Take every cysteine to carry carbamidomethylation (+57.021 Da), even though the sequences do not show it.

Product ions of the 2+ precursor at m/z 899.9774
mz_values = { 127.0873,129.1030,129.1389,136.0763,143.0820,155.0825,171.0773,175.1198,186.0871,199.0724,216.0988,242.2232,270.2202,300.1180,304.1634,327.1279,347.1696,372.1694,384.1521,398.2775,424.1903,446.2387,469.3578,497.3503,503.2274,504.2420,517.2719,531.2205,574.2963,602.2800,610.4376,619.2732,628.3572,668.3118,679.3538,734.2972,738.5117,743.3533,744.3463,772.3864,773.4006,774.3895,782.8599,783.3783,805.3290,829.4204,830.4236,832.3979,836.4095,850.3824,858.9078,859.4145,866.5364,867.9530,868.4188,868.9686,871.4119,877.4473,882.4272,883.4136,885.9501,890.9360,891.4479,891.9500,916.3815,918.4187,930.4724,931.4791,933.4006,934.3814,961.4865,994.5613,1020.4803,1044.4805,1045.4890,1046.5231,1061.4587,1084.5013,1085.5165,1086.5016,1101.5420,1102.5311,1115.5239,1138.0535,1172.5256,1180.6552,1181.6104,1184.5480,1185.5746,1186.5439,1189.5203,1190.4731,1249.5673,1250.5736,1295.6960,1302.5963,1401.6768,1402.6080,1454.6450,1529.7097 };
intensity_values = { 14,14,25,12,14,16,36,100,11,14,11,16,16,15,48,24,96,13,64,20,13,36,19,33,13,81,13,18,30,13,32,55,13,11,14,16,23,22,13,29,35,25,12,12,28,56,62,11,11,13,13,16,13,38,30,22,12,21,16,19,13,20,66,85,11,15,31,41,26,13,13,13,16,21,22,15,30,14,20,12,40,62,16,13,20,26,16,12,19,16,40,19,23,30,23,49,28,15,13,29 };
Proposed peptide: K[+28.0313]IQVLQQQADDAEER
Estimated confidence: toss-up, 60%
Next best: another sequence or form - toss-up, 40%
Neutral mass: 1797.940 Da
Peak identities: 175.1198 is y1, 304.1634 is y2, 504.2420 is y4, 619.2732 is y5, 734.2972 is y6, 805.3290 is y7, 933.4006 is y8, 1061.4587 is y9, 531.2205 is y9++, 1189.5203 is y10, 1302.5963 is y11, 1401.6768 is y12, 1529.7097 is y13, 270.2202 is b2, 398.2775 is b3, 497.3503 is b4, 610.4376 is b5, 866.5364 is b7, 1180.6552 is b10, 1295.6960 is b11, 916.3815 is y8-NH3, 129.1389 is a1, 242.2232 is a2, 891.4479 is precursor-NH3++, 891.9500 is precursor-NH3++ 13C

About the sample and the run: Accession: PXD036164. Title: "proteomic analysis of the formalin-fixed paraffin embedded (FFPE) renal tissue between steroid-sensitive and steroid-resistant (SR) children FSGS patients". Organism(s): Homo sapiens. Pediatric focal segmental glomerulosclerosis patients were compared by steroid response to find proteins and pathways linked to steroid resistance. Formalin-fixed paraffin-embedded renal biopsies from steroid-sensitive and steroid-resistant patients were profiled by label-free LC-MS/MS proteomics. The protein sample was treated with trypsin for digestion. The fragmentation method was HCD, and the measurements were made on Q Exactive HF.